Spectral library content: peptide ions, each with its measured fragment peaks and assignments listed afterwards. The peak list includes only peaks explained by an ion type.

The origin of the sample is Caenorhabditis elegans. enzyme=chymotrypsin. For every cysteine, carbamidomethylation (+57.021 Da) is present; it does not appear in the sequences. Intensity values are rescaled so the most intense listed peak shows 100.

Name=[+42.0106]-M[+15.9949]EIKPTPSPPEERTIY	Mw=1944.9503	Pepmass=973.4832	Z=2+
peak;mz;rel. int.;assignment
1;190.053;25;b1
2;197.129;5;internal-TI-H2O
3;215.139;5;internal-TI
4;242.187;3;internal-IK
5;255.098;11;b2-CH4SO
6;319.096;26;b2
7;404.185;5;a3
8;432.180;3;b3
9;552.315;4;y4
10;681.356;6;y5
11;987.477;6;y8-NH3
12;1004.504;16;y8
13;1091.535;4;y9
14;1188.588;30;y10
15;1289.639;6;y11
16;1368.676;9;y12-H2O
17;1386.686;100;y12
18;1514.782;19;y13
How sure: confident

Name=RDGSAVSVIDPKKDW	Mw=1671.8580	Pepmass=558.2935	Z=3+
peak;mz;rel. int.;assignment
1;159.092;25;Imm-W
2;159.113;9;internal-VS-CO
3;187.108;7;internal-VS
4;201.124;6;internal-ID-CO
5;205.098;6;y1
6;226.156;41;internal-PK
7;229.119;6;internal-ID
8;257.198;7;internal-KK
9;320.125;5;y2
10;341.183;7;internal-DPK
11;354.251;22;internal-PKK
12;416.189;6;b4
13;448.220;26;y3
14;459.232;17;a5
15;469.278;26;internal-DPKK
16;487.227;65;b5
17;576.315;15;y4
18;586.295;37;b6
19;645.333;13;a7
20;655.316;66;b7-H2O
21;673.322;47;b7
22;673.369;100;y5
23;772.395;50;b8
24;788.394;15;y6
25;857.486;5;a9
26;885.479;6;b9
27;901.478;11;y7
28;1000.507;45;b10
29;1087.577;5;y9
How sure: confident

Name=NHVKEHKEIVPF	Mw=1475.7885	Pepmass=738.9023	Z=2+
peak;mz;rel. int.;assignment
1;224.115;5;a2
2;235.083;19;b2-NH3
3;252.110;50;b2
4;263.140;100;y2
5;266.162;4;internal-HK
6;334.152;7;b3-NH3
7;351.178;20;b3
8;377.194;4;internal-KEH-H2O
9;395.205;7;internal-KEH
10;428.726;4;b7-NH3²⁺
11;437.240;4;b7²⁺
12;470.299;3;internal-KEIV
13;494.275;4;internal-HVKE
14;590.309;11;b5-H2O
15;745.377;9;b6
16;873.475;6;b7
17;984.506;11;b8-H2O
18;1002.516;13;b8
19;1087.606;15;a9
20;1115.602;25;b9
21;1186.676;11;a10
22;1197.648;4;b10-NH3
23;1214.670;32;b10
How sure: confident

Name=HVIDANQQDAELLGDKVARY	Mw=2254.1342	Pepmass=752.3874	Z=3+
peak;mz;rel. int.;assignment
1;209.140;74;a2
2;237.135;47;b2
3;332.208;17;b3-H2O
4;350.218;21;b3
5;409.220;16;y3
6;461.262;20;y8²⁺
7;502.726;13;b9-NH3²⁺
8;508.290;30;y4
9;536.281;25;b5
10;636.384;38;y5
11;650.329;26;b6
12;778.386;16;b7
13;808.434;100;y7
14;921.519;54;y8
15;1010.012;13;y18²⁺
16;1034.605;48;y9
17;1163.645;33;y10
18;1221.557;35;b11
19;1234.682;30;y11
20;1349.709;50;y12
How sure: confident

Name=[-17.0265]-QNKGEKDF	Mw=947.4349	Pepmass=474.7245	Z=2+
peak;mz;rel. int.;assignment
1;101.071;12;Imm-Q
2;120.081;100;Imm-F
3;166.087;87;y1
4;226.083;16;b2
5;263.103;15;y2-H2O
6;281.114;40;y2
7;297.156;13;internal-KGE-H2O
8;315.167;14;internal-KGE
9;337.151;46;b3-NH3
10;411.199;49;b4
11;430.194;49;internal-GEKD
12;512.247;26;a5
13;522.232;14;b5-H2O
14;540.242;73;b5
15;595.273;28;y5
16;668.338;24;b6
17;723.369;16;y6
18;765.354;48;b7-H2O
19;783.364;96;b7
How sure: confident

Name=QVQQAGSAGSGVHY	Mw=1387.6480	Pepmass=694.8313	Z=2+
peak;mz;rel. int.;assignment
1;200.139;49;a2
2;210.124;15;b2-H2O
3;257.124;18;internal-QQ
4;301.130;13;y2-H2O
5;319.140;100;y2
6;338.182;11;b3-H2O
7;339.167;38;b3-NH3
8;562.261;15;y5
9;619.285;26;y6
10;685.830;13;precursor-H2O²⁺
11;690.323;13;y7
12;777.358;12;y8
13;816.366;13;y9-H2O
14;834.376;42;y9
15;905.412;34;y10
16;1015.468;13;y11-H2O
17;1016.445;25;y11-NH3
18;1052.513;14;b12-H2O
19;1144.503;23;y12-NH3
How sure: confident